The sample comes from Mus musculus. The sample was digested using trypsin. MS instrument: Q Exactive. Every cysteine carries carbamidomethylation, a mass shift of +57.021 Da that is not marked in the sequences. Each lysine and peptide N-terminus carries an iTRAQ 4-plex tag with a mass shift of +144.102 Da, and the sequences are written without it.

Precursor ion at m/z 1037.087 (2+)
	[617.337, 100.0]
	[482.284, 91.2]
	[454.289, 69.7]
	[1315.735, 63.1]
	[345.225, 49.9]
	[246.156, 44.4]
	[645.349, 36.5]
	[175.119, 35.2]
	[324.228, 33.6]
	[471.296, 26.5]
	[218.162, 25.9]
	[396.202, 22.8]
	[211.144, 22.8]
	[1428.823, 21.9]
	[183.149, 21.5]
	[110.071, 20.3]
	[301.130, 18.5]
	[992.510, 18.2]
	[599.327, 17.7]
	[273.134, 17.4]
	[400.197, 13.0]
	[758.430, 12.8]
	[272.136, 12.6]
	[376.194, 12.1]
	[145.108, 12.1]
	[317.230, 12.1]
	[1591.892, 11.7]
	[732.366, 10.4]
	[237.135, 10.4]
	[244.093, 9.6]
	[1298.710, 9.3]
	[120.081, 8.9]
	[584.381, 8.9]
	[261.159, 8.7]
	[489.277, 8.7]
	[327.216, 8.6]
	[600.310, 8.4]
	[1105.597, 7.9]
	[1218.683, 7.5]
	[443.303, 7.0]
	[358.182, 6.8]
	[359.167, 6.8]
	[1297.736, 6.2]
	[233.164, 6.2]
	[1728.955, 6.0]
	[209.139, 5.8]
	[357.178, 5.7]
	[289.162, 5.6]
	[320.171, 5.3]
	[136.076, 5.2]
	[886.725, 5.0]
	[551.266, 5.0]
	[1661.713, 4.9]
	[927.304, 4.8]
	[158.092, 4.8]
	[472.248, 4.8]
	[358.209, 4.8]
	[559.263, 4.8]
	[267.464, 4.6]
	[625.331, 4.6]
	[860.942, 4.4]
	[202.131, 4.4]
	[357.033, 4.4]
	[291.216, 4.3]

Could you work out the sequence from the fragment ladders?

Charge 2+ and m/z 1037.087 put the neutral mass of the precursor at 2072.159 Da.

In the y series, reading runs from the C-terminus and begins at water plus a proton (19.018):
y1 175.119: +156.101 = R
y2 289.162: +114.043 = N
y3 376.194: +87.032 = S
y4 489.277: +113.083 = L/I
y5 617.337: +128.060 = Q
y6 732.366: +115.029 = D
y8 992.510: +260.144 = perhaps F + L/I (order unknown)
y9 1105.597: +113.087 = L/I
y10 1218.683: +113.086 = L/I
y11 1315.735: +97.052 = P
y12 1428.823: +113.088 = L/I
y13 1591.892: +163.069 = Y
y14 1728.955: +137.063 = H
Subtract the last y ion from the whole peptide (MH+): 344.21 = perhaps L/I + S, or T + V, after taking off the terminal +144.10 (order unknown)

b series, reading in from the N-terminus, initial value a proton (1.007):
b1 246.156: +245.149 = T with the terminal +144.10
b2 345.225: +99.069 = V
b3 482.284: +137.059 = H
b4 645.349: +163.065 = Y
b5 758.430: +113.081 = L/I

Putting the steps together: TVHYLPLL<gap 260.144>DQLSNR. This is not a full sequence. L is written for L/I.

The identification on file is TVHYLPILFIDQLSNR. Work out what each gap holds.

The gap of 260.144 is FI, calculated 260.152.
Its calculated mass is 2072.154 Da, and the precursor gives 2072.159.

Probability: 0.99
Peaks accounted for: 110.071 imm H, 120.081 imm F, 136.076 imm Y, 145.108 intact tag, 158.092 y1-NH3, 175.119 y1, 183.149 internal-LP-CO, 209.139 internal-VH-CO, 211.144 internal-LP, 218.162 a1, 233.164 internal-LF-CO, 237.135 internal-VH, 244.093 internal-DQ, 246.156 b1, 261.159 internal-LF, 272.136 y2-NH3, 273.134 internal-HY-CO, 289.162 y2, 301.130 internal-HY, 317.230 a2, 324.228 internal-LPI, 327.216 b2-H2O, 345.225 b2, 357.178 internal-IDQ, 358.182 y3-H2O, 359.167 y3-NH3, 376.194 y3, 400.197 internal-VHY, 454.289 a3, 471.296 internal-PILF, 472.248 y4-NH3, 482.284 b3, 489.277 y4, 584.381 internal-PILFI, 599.327 y5-H2O, 600.310 y5-NH3, 617.337 y5, 645.349 b4, 732.366 y6, 758.430 b5, 992.510 y8, 1105.597 y9, 1218.683 y10, 1297.736 y11-H2O, 1298.710 y11-NH3, 1315.735 y11, 1428.823 y12, 1591.892 y13, 1728.955 y14